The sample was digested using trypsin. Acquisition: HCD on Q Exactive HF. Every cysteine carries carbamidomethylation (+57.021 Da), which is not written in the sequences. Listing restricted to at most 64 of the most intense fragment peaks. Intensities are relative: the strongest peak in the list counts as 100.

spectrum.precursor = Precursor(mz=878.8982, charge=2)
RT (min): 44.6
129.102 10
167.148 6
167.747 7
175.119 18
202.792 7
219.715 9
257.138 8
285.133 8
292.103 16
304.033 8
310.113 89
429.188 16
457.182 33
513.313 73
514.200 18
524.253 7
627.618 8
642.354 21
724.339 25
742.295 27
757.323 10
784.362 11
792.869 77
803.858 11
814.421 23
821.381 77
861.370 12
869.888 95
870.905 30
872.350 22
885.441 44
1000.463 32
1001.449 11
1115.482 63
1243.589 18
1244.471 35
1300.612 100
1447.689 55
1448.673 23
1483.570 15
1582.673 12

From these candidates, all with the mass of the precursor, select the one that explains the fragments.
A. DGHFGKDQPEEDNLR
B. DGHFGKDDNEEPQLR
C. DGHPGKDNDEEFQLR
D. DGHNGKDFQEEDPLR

Result: B, DGHFGKDDNEEPQLR.

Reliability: 0.99
Interpreted peaks: 175.119 is y1, 257.138 is int HF-28, 285.133 is int HF, 292.103 is b3-18, 310.113 is b3, 429.188 is a4, 457.182 is b4, 513.313 is y4, 514.200 is b5, 642.354 is y5, 724.339 is y12^2+, 757.323 is b7, 784.362 is y13-17^2+, 792.869 is y13^2+, 821.381 is y14^2+, 869.888 is prec-18^2+, 872.350 is b8, 885.441 is y7, 1000.463 is y8, 1115.482 is y9, 1243.589 is y10, 1244.471 is b11, 1300.612 is y11, 1447.689 is y12, 1582.673 is b14